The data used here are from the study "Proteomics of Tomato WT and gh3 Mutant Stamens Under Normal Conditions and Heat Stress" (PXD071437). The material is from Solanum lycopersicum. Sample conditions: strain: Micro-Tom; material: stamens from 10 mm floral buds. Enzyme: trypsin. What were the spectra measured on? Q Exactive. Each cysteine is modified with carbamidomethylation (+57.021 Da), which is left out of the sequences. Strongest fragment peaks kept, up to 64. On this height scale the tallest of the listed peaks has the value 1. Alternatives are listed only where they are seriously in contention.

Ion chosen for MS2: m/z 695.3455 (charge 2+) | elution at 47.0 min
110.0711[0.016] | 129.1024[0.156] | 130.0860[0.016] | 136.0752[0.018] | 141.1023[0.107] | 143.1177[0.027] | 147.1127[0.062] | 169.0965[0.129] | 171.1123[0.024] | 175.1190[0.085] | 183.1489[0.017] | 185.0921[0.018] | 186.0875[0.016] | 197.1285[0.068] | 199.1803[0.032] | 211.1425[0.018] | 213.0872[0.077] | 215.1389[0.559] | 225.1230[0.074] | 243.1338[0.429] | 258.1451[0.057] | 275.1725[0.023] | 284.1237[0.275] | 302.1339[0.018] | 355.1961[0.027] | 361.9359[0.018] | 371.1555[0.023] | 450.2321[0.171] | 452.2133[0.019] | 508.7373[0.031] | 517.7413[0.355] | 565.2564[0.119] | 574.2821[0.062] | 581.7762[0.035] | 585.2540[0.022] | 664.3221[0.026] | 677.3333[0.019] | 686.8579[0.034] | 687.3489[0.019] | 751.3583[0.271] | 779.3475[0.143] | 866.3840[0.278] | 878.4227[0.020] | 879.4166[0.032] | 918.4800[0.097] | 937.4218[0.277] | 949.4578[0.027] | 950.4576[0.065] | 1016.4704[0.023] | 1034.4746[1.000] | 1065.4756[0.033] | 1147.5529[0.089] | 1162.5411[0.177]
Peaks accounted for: internal-PA-CO (141.1023) | internal-PA (169.0965) | y1+ (175.1190) | internal-LP-CO (183.1489) | internal-LP (211.1425) | a2+ (215.1389) | b2-H2O+ (225.1230) | b2+ (243.1338) | internal-PAD (284.1237) | internal-DSV (302.1339) | internal-PADS (371.1555) | y4+ (450.2321) | y10-H2O++ (508.7373) | y10++ (517.7413) | y5+ (565.2564) | y11++ (574.2821) | internal-PADSVD (585.2540) | y6+ (664.3221) | y7+ (751.3583) | y8+ (866.3840) | y9+ (937.4218) | y10-H2O+ (1016.4704) | y10+ (1034.4746) | y11+ (1147.5529)
Candidates:
1. EILPADSVDSSTR	0.99
Calculated mass: 1388.6783 Da; Mass error: -1.4 ppm; Explained intensity: 76%; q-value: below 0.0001; Taxon: Solanum lycopersicum; Measured neutral mass: 1388.676 Da